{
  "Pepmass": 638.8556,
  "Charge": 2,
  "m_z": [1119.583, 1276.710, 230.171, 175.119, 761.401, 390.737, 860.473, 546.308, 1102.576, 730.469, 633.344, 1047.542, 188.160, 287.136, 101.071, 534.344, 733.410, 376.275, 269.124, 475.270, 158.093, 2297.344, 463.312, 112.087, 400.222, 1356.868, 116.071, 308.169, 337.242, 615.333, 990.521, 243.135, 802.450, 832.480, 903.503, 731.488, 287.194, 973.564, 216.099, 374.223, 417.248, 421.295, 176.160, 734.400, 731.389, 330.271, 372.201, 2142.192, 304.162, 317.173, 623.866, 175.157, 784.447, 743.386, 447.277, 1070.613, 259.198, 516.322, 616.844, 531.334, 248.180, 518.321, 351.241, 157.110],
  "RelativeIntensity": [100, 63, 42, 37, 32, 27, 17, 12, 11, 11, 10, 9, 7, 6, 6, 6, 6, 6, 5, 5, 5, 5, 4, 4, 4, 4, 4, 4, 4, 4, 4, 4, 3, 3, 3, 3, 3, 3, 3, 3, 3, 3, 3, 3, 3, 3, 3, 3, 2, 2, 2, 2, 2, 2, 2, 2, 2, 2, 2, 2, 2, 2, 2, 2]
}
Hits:
1. (tmt)-GSTASQVLQ(deam)R, 99%
Formula: C50[13C]4H94N15[15N]O19; Monoisotopic mass: 1275.6986 Da; Explained intensity: 55%; Bond coverage: 9 of 9; Protein match: Solute carrier family 25 member 3 (Slc25a3, Q8VEM8); Protein's organism: Mus musculus; Stretches of unproven order: none
Peak identities: y1 175.119 | y2 304.162 | y3 417.248 | y4 516.322 | y7 802.450 | y8 903.503 | y9 990.521 | b1 287.194 | b2 374.223 | b3 475.270 | b4 546.308 | b5 633.344 | b6 761.401 | b7 860.473 | b8 973.564 | b9 1102.576 | y1-H2O 157.110 | y1-NH3 158.093 | y2-NH3 287.136 | y3-NH3 400.222 | b5-H2O 615.333 | b6-H2O 743.386 | a1 259.198 | a3 447.277 | a6 733.410 | a7 832.480 | precursor 1276.710 | Q immonium 101.071 | R-NH3 immonium 112.087 | whole tag 230.171

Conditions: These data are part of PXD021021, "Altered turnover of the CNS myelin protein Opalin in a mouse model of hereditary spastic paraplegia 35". Species: Mus musculus. Experimental condition: material: brain myelin; mixed conditions: wild type and FA2H knockout at 6, 13 and 17 months. Enzyme: trypsin. Recorded on LTQ Orbitrap Velos. Fragment peaks have been charge-reduced to 1+ wherever their charge could be determined.